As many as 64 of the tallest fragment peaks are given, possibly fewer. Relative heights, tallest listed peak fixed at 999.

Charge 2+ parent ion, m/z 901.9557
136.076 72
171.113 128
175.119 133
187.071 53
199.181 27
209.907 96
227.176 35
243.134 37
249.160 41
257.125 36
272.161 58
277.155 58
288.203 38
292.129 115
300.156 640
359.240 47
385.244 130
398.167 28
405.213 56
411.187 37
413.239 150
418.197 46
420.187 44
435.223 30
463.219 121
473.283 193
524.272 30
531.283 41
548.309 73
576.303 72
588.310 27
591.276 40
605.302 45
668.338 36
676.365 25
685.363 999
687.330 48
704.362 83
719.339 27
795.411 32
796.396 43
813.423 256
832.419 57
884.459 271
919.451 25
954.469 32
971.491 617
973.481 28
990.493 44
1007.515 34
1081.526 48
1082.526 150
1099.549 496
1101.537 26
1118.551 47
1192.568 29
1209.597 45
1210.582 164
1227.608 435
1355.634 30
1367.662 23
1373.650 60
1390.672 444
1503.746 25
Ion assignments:
y1 +R	175.119
y2 +I	288.203
y3 +A	359.240
y4 +N	473.283
y5 +D	588.310
y6 +P	685.363
y7 +Q	813.423
y8 +A	884.459
y9 +S	971.491
y10 +Q	1099.549
y11 +Q	1227.608
y12 +Y	1390.672
y13 +I	1503.746
b2 +LG	171.113
b3 +E	300.156
b4 +I	413.239
b5 +Y	576.303
b6 +Q	704.362
b7 +Q	832.419
b8 +S	919.451
b9 +A	990.493
b10 +Q	1118.551
y6-NH3	668.338
y7-H2O	795.411
y7-NH3	796.396
y9-NH3	954.469
y10-NH3	1082.526
y11-H2O	1209.597
y11-NH3	1210.582
y11-H2O++	605.302
y12-NH3	1373.650
b6-NH3	687.330
a3	272.161
a4	385.244
a5	548.309
a6	676.365
int. GE	187.071
int. EI	243.134
int. IY-CO	249.160
int. QQ	257.125
int. IY	277.155
int. YQ	292.129
int. PDNA	398.167
int. IYQ	405.213
int. YQQ	420.187
int. GEIY	463.219
Imm-Y	136.076
Rank 1: LGEIYQQSAQPDNAIR
How sure: confident
PTMs: none | Explained intensity: 92% | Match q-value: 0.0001

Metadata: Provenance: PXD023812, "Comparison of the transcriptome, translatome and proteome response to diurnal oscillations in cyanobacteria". organism=Synechocystis sp. PCC 6803 substr. GT-I. Recorded for this sample: strain: PCC 6803 substrain GT-I; material: cells; medium: BG-11; setting: turbidostat photobioreactor, artificial day-night light regime, 7% CO2. The peptides come from proteins digested with trypsin. Instrument used: Q Exactive HF. Fragmentation used: HCD.